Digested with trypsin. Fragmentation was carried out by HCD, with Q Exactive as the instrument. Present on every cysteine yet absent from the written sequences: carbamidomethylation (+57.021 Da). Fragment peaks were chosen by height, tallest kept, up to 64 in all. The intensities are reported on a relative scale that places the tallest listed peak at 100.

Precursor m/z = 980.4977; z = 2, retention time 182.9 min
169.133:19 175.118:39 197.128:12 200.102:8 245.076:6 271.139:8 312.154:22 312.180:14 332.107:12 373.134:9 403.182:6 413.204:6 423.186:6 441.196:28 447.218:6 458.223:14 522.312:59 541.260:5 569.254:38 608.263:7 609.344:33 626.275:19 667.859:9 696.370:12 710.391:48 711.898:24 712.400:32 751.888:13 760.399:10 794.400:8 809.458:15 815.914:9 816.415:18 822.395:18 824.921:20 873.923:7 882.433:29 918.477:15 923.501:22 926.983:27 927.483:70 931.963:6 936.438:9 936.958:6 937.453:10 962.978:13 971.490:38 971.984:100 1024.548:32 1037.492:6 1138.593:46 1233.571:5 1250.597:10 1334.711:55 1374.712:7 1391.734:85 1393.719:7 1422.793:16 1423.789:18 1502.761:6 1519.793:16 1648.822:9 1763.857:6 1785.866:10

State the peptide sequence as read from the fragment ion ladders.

Given a precursor m/z of 980.4977 and a charge of 2+, the neutral mass equals 1958.981 Da.

y series | from C-terminus | start H2O + H+ (19.018):
y1 175.118: +156.100 = R
y2 312.180: +137.062 = H
y4 522.312: +210.132 = possibly L/I + P
y5 609.344: +87.032 = S
y6 710.391: +101.047 = T
y7 809.458: +99.067 = V
y8 923.501: +114.043 = N
y9 1024.548: +101.047 = T
y10 1138.593: +114.045 = N
y12 1334.711: +196.118 = possibly P + V
y13 1391.734: +57.023 = G
y14 1519.793: +128.059 = Q
y16 1763.857: +244.064 = possibly D + E
How far from the last y ion to MH+? 196.13 = possibly P + V

b series read N-terminus first; origin at a proton (1.007):
b2 197.128: +196.121 = possibly P + V
b3 312.154: +115.026 = D
b4 441.196: +129.042 = E
b5 569.254: +128.058 = Q
b6 626.275: +57.021 = G
b8 822.395: +196.120 = possibly P + V
b9 936.438: +114.043 = N
b10 1037.492: +101.054 = T
b12 1250.597: +213.105 = possibly G + R, or N + V
b 1648.822: +398.225 = a gap that this step does not resolve
b 1785.866: +137.044 = H
From: last b ion; to: whole peptide (MH+ - H2O); difference: 156.11 = R

Putting the steps together: [196.121 Da]DEQG[196.120 Da]NTNVTS[210.132 Da]HR. This is not a full sequence.

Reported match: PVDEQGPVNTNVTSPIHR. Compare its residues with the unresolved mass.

196.121: PV, 196.121 by calculation
196.120: PV, 196.121 by calculation
210.132: PI, 210.137 by calculation
Whole peptide: calculated 1958.981 Da, measured 1958.981.

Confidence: confident, 99%
Ions assigned: {"a2": 169.133, "y1": 175.118, "b2": 197.128, "internal DE": 245.076, "b3": 312.154, "y2": 312.180, "internal DEQ": 373.134, "a4": 413.204, "b4-H2O": 423.186, "b4": 441.196, "y4": 522.312, "a5": 541.260, "b5": 569.254, "b6-H2O": 608.263, "y5": 609.344, "b6": 626.275, "y12 2+": 667.859, "y13 2+": 696.370, "y6": 710.391, "y14-NH3 2+": 751.888, "y14 2+": 760.399, "a8": 794.400, "y7": 809.458, "y15-H2O 2+": 815.914, "y15-H2O 2+ iso1": 816.415, "b8": 822.395, "y15 2+": 824.921, "y16-NH3 2+": 873.923, "y16 2+": 882.433, "y8": 923.501, "y17 2+": 931.963, "b9": 936.438, "precursor-H2O 2+": 971.490, "precursor-NH3 2+": 971.984, "y9": 1024.548, "b10": 1037.492, "y10": 1138.593, "b12-NH3": 1233.571, "b12": 1250.597, "y12": 1334.711, "y13-NH3": 1374.712, "y13": 1391.734, "y14-NH3": 1502.761, "y14": 1519.793, "b16": 1648.822, "y16": 1763.857, "b17": 1785.866}